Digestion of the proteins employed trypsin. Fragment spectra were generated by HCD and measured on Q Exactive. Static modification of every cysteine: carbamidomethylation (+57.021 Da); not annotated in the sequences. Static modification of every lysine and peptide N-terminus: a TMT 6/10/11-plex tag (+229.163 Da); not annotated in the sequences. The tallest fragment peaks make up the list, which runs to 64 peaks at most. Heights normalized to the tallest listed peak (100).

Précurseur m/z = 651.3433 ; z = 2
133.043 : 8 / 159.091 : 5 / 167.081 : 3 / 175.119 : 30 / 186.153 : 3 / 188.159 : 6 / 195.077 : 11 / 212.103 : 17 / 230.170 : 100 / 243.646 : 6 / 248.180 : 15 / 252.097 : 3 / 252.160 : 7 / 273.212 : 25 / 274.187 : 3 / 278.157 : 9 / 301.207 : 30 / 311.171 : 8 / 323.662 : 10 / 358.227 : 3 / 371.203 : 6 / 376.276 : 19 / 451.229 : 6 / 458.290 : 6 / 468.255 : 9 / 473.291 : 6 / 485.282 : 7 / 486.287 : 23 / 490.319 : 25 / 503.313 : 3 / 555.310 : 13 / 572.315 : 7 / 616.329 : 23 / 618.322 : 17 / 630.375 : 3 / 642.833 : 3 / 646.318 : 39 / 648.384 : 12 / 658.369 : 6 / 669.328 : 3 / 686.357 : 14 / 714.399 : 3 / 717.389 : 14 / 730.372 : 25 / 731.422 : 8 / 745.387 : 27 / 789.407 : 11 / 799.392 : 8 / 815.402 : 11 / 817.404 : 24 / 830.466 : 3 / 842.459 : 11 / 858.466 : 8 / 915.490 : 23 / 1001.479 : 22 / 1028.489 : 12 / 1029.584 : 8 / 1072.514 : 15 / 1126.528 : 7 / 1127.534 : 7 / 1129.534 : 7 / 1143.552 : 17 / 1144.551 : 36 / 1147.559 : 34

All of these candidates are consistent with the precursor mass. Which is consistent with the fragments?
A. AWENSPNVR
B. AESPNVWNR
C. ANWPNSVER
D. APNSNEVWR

Answer: A (AWENSPNVR). The counts of b and y ions that match are 11 for A, 3 for B, 3 for C and 3 for D.

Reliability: very high, 99%
What each peak is: 230.170 [tag ion], 301.207 [b1], 175.119 [y1], 730.372 [b4], 273.212 [a1], 817.404 [b5], 616.329 [b3], 1001.479 [y8], 686.357 [y6], 815.402 [y7], 789.407 [a5], 468.255 [y4-NH3], 311.171 [PNV internal], 799.392 [b5-H2O], 572.315 [y5], 485.282 [y4], 371.203 [y3-NH3], 159.091 [Imm-W], 274.187 [y2], 642.833 [prec-NH3^2+], 669.328 [y6-NH3]